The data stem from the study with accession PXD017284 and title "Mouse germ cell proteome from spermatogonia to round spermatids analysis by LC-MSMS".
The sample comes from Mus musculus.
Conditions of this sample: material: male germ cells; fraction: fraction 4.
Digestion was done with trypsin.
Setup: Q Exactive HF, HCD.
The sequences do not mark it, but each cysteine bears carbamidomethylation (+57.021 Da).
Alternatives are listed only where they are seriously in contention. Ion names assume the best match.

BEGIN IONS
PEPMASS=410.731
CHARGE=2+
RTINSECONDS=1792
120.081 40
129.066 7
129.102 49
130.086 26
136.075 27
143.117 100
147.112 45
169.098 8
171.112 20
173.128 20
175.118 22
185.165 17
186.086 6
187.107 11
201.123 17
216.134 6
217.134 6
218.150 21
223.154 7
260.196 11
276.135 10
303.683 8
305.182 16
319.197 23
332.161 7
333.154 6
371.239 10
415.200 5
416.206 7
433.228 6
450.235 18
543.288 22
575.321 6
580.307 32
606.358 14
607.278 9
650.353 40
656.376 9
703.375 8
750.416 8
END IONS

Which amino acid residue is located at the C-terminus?
Lysine, written K.

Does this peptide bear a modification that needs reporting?
The answer is no.

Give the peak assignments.
m/z 143.117: a2
m/z 129.102: y1-H2O
m/z 147.112: y1
m/z 650.353: y6
m/z 130.086: y1-NH3
m/z 319.197: y3
m/z 218.150: y2
m/z 171.112: b2
m/z 450.235: y4
m/z 201.123: y2-NH3
m/z 187.107: internal VS
m/z 169.098: internal VS-H2O
m/z 332.161: internal SLM

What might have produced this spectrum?
AVSLMTAK
Estimated confidence: high, 99%

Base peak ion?
The identity of the m/z 143.117 peak is a2: the first 2 residues (AV), charge 1+, minus CO.

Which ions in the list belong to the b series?
b2.

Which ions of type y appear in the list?
y1, y2, y3, y4 and y6.

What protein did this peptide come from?
Ubiquitin carboxyl-terminal hydrolase 34 (Usp34, Q6ZQ93), residues 2336 to 2343.